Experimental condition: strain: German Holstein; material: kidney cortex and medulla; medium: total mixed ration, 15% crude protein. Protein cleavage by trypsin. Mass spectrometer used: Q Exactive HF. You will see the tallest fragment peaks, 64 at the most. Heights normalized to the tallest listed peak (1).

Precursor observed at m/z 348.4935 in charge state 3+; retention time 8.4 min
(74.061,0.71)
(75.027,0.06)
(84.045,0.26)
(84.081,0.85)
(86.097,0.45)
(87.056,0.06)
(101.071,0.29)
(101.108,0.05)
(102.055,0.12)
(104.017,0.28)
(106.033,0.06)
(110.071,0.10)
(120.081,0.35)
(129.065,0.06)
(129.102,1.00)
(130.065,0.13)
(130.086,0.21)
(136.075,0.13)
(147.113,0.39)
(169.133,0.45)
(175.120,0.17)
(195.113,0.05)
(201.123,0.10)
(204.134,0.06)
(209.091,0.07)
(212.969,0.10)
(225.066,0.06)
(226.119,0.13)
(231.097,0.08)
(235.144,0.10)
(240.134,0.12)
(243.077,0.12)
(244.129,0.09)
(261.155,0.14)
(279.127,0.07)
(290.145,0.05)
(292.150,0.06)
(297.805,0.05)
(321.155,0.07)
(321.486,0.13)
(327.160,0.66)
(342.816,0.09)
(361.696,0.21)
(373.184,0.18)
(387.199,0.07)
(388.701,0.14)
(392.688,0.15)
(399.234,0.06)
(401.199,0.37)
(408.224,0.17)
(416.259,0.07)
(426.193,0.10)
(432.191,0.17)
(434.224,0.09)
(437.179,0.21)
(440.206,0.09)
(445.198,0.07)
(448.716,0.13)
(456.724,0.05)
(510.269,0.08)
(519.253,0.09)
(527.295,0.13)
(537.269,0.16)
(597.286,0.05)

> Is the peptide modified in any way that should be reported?
Reportable modification: yes; oxidation on M1 and propionamide on C2.

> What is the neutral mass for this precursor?
(m/z − 1.00728) × 3 = 1042.459 Da.

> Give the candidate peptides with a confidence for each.
* M(ox)C(pam)GKEFNK, secure

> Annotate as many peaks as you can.
74.061 -> y1++; 84.045 -> imm(E-H2O); 84.081 -> imm(K-NH3); 87.056 -> imm(N); 101.108 -> imm(K); 102.055 -> imm(E); 120.081 -> imm(F); 129.102 -> y1-H2O; 130.086 -> y1-NH3; 147.113 -> y1; 244.129 -> y2-NH3; 261.155 -> y2; 327.160 -> precursor-CH4SO+++; 342.816 -> precursor-NH3+++; 361.696 -> y6++; 408.224 -> y3; 440.206 -> y7-NH3++; 448.716 -> y7++; 519.253 -> y4-H2O; 537.269 -> y4

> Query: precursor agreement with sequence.
The calculated value is m/z 348.4931, and the resulting error is +1.0 ppm.

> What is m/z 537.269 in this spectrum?
m/z 537.269 is assigned as y4, that is, the last 4 residues (EFNK), charge 1+.

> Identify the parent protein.
Calbindin (CALB1, P04467), residues 186 to 193.